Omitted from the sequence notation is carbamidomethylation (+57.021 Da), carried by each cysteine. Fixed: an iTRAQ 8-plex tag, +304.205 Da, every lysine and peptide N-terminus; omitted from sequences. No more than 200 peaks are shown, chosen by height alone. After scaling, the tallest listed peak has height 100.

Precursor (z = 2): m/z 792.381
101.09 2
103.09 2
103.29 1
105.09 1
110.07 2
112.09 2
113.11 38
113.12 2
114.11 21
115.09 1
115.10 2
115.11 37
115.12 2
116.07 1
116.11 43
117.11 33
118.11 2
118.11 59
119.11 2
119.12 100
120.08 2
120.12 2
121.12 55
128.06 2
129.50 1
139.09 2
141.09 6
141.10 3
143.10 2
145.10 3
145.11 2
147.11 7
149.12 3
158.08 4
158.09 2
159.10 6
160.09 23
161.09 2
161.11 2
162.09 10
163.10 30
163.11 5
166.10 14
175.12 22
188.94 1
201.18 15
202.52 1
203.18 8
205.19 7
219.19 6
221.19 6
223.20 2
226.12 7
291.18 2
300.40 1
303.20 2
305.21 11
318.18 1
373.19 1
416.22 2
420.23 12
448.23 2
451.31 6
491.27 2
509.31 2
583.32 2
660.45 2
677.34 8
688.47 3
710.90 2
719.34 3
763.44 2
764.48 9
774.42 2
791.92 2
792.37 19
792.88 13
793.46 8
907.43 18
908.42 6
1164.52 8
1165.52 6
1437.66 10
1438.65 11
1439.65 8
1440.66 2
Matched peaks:
175.12 → y1
719.34 → y6
907.43 → y8
1164.52 → y11
420.23 → b1
491.27 → b2
677.34 → b4
158.09 → y1-NH3
112.09 → imm(R-NH3)
305.21 → whole tag
113.11 → tag reporter
113.12 → tag reporter
114.11 → tag reporter
115.11 → tag reporter
115.12 → tag reporter
116.11 → tag reporter
117.11 → tag reporter
118.11 → tag reporter
118.11 → tag reporter
119.11 → tag reporter
119.12 → tag reporter
120.12 → tag reporter
121.12 → tag reporter
908.42 → y8 isotope
1165.52 → y11 isotope
Proposed sequence: DAADSTPQFGDR (confidence 90%)
Explained intensity: 62%
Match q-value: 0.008

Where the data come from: The material is from Microcystis aeruginosa. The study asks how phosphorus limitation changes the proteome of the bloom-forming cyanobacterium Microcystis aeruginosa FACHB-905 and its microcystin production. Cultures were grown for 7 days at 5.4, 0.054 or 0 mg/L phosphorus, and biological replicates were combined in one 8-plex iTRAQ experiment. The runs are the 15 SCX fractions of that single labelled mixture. Conditions of this sample: strain: FACHB-905; material: cells; medium: BG-11 with varied phosphorus; time: 7 days; mixed conditions: phosphorus 5.4 mg/L (2 replicates), 0.054 mg/L (3 replicates), 0 mg/L (3 replicates); fraction: SCX fraction 10. Digestion enzyme: trypsin. Measured on Q Exactive HF (HCD).